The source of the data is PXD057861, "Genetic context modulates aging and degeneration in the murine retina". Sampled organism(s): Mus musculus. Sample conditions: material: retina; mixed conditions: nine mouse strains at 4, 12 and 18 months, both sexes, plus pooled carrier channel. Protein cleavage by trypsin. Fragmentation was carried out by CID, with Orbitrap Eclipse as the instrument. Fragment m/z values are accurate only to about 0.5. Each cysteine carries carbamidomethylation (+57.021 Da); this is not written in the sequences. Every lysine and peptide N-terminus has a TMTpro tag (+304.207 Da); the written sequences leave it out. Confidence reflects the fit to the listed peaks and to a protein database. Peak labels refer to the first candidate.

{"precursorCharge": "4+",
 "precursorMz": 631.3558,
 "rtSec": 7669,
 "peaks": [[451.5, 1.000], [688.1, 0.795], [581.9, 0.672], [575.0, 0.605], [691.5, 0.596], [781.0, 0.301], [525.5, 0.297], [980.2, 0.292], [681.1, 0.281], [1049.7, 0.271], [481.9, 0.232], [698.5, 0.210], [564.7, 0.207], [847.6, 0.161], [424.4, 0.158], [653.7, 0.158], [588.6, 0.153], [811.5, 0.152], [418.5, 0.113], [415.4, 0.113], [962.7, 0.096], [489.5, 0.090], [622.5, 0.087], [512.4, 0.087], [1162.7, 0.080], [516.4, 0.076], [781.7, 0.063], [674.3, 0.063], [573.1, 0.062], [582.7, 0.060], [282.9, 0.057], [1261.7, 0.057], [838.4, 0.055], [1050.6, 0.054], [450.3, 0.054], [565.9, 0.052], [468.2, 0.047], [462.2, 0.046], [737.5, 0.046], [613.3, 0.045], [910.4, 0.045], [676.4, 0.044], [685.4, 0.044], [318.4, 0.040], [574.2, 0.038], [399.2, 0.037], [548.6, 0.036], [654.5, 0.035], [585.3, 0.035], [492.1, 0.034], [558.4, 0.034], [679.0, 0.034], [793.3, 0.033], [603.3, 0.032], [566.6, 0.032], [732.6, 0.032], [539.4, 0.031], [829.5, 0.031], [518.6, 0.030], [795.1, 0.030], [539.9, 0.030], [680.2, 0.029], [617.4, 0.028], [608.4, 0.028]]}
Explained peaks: 282.9: y2++, 318.4: y3++, 418.5: b1, 424.4: y5++ or b6++, 451.5: y1, 481.9: y6++, 489.5: b2, 525.5: b8++, 564.7: y2, 565.9: y2 M+1, 573.1: b9-H2O++, 575.0: y7++, 581.9: b9++, 588.6: b3, 622.5: b10-H2O++, 679.0: b11-H2O++, 681.1: y9++, 688.1: b11++, 737.5: y10++, 781.0: b12++, 795.1: y11++, 847.6: b6 or y5, 962.7: y6, 980.2: b16++, 1049.7: b8, 1050.6: b8 M+1, 1162.7: b9
Assignment: IAVGSDSDLVIWDPDALK
Match probability: 99%
Theoretical neutral mass: 2521.3925 Da; Cleavages seen: 11 of 17; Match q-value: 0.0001; From protein: Dihydropyrimidinase-related protein 3 (Dpysl3, Q62188); Protein positions: 401-418; Residues whose order the peaks leave open: G4-S7, V10-I11, D13-D15